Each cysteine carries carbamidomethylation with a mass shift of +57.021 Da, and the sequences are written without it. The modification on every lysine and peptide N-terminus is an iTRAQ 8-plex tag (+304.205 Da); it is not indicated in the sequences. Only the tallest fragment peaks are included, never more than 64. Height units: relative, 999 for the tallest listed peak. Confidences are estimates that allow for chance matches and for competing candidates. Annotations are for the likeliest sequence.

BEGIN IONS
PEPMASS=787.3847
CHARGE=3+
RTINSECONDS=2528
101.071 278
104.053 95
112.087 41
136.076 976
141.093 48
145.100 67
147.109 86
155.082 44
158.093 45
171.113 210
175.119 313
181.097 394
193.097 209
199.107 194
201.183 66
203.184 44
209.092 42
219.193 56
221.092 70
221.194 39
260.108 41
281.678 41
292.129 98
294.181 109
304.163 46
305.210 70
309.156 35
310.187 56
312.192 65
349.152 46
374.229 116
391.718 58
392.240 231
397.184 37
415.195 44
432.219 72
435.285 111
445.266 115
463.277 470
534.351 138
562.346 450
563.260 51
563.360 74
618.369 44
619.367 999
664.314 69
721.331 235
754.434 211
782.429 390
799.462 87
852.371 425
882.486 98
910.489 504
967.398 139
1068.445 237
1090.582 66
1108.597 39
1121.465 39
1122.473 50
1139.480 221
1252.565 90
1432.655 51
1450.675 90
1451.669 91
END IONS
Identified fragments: 175.119 (y_1); 304.163 (y_2); 432.219 (y_3); 563.260 (y_4); 664.314 (y_5); 721.331 (y_6); 852.371 (y_7); 967.398 (y_8); 1068.445 (y_9); 1139.480 (y_10); 1252.565 (y_11); 1450.675 (y_13); 392.240 (b_1); 463.277 (b_2); 562.346 (b_3); 619.367 (b_4); 782.429 (b_5); 910.489 (b_6); 1108.597 (b_8); 158.093 (y_1-NH3); 415.195 (y_3-NH3); 1121.465 (y_10-H2O); 1122.473 (y_10-NH3); 1432.655 (y_13-H2O); 445.266 (b_2-H2O); 1090.582 (b_8-H2O); 435.285 (a_2); 534.351 (a_3); 754.434 (a_5); 171.113 (internal-AV); 181.097 (internal-PT-H2O); 193.097 (internal-GY-CO); 199.107 (internal-PT); 221.092 (internal-GY); 260.108 (internal-MQ); 292.129 (internal-YQ); 294.181 (internal-PTL-H2O); 312.192 (internal-PTL); 349.152 (internal-GYQ); 101.071 (imm(Q)); 104.053 (imm(M)); 112.087 (imm(R-NH3)); 136.076 (imm(Y)); 305.210 (tag ion); 1451.669 (y_13 isotope)
Best match: SAVGYQPTLATDMGTMQER (prob. 0.99)
PTMs: only the fixed ones
Formula: C92[13C]7H162N27[15N]O34S2
Calculated monoisotopic mass: 2359.1455 Da
Error: -5.6 ppm
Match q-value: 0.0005
Source protein: ATP synthase subunit beta (ATP5F1B, A0A8C2SEU8)
Species: Capra hircus
Residues whose order the peaks leave open: P7-T8

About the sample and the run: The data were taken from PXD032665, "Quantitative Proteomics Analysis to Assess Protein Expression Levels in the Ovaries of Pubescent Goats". Sample origin: Capra hircus. Sample conditions: strain: Anhui white goat; material: ovary; itraq mix: prepubertal and pubertal ovaries. Enzymatic digestion was performed using trypsin. Instrument = Q Exactive HF.